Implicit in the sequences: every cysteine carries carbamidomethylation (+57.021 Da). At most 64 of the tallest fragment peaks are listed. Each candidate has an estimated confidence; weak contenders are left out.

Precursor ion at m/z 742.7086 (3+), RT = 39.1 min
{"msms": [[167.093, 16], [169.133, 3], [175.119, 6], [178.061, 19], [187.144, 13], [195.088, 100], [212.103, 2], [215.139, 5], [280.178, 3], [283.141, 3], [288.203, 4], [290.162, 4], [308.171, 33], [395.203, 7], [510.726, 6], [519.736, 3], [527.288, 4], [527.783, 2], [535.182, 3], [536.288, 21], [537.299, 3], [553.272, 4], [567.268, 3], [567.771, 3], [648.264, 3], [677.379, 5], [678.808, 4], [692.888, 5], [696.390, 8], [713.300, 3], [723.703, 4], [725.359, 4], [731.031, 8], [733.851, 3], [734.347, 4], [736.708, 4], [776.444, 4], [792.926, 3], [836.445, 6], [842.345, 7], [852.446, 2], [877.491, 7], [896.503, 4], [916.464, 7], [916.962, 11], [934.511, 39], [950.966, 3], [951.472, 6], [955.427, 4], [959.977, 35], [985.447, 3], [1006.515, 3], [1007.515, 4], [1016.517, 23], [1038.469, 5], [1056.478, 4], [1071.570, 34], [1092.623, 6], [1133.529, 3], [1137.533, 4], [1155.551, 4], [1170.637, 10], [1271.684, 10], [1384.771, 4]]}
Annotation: [(175.12, "y1"), (677.38, "y5"), (776.44, "y6"), (877.49, "y7"), (934.51, "y8"), (1071.57, "y9"), (536.29, "y9^2"), (1170.64, "y10"), (1271.68, "y11"), (1384.77, "y12"), (692.89, "y12^2"), (792.93, "y14^2"), (836.45, "y15^2"), (916.46, "y16^2"), (959.98, "y17^2"), (1016.52, "y18^2"), (723.70, "y19^3"), (195.09, "b2"), (308.17, "b3"), (395.20, "b4"), (713.30, "b7"), (842.35, "b8"), (955.43, "b9"), (1056.48, "b10"), (1155.55, "b11"), (527.29, "y9-H2O^2"), (950.97, "y17-H2O^2"), (1007.52, "y18-H2O^2"), (290.16, "b3-H2O"), (1038.47, "b10-H2O"), (519.74, "b10-H2O^2"), (1137.53, "b11-H2O"), (167.09, "a2"), (280.18, "a3"), (736.71, "precursor-H2O^3"), (187.14, "internal LT-CO"), (215.14, "internal LT"), (916.96, "y16^2 M+1"), (951.47, "y17-H2O^2 M+1")]
Match: GHISCSAELTVHGTVNQLFR
Certainty: 99%
Modifications: only the fixed ones; Theoretical neutral mass: 2225.1011 Da; Intensity explained: 81%; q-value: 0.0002; Protein: Obscurin (PSYICH_LOCUS8494, A0A9P0GFX6); Species: Psylliodes chrysocephalus

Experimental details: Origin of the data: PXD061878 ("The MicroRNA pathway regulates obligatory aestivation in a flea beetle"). Biological source: Psylliodes chrysocephalus. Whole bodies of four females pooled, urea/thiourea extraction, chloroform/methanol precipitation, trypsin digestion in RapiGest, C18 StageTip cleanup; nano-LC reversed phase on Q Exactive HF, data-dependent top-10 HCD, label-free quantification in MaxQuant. Recorded for this sample: material: whole body, adult females (pool of 4). The peptides come from proteins digested with trypsin. Peptide fragmentation: HCD.